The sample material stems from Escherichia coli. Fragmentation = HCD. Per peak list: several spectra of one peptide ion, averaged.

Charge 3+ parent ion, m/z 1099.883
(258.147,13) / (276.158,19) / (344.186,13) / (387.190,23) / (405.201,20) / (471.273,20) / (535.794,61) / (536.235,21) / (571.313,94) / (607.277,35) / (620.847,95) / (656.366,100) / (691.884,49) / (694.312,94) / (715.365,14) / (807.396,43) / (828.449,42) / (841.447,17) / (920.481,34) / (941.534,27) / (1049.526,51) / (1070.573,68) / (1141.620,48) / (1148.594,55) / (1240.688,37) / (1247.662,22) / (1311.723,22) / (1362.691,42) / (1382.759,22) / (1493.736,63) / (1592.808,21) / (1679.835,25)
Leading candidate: M[+15.9949]SITKDQIIEAVAAMSVMDVVELISAMEEK
Probability: 0.60
Lower-ranked matches: MSITKDQIIEAVAAM[+15.9949]SVMDVVELISAMEEK, probability 0.30
Source protein: Large ribosomal subunit protein bL12 (rplL, P0A7K2)
Identified fragments, taking the likeliest candidate:
(258.147,13) y2-H2O / (276.158,19) y2 / (344.186,13) ? / (387.190,23) y3-H2O / (405.201,20) y3 / (471.273,20) ? / (535.794,61) ? / (536.235,21) ? / (571.313,94) ? / (607.277,35) y5 / (620.847,95) ? / (656.366,100) ? / (691.884,49) ? / (694.312,94) y6 / (715.365,14) ? / (807.396,43) y7 / (828.449,42) ? / (841.447,17) ? / (920.481,34) y8 / (941.534,27) ? / (1049.526,51) y9 / (1070.573,68) ? / (1141.620,48) ? / (1148.594,55) y10 / (1240.688,37) ? / (1247.662,22) y11 / (1311.723,22) ? / (1362.691,42) y12 / (1382.759,22) ? / (1493.736,63) y13 / (1592.808,21) y14 / (1679.835,25) y15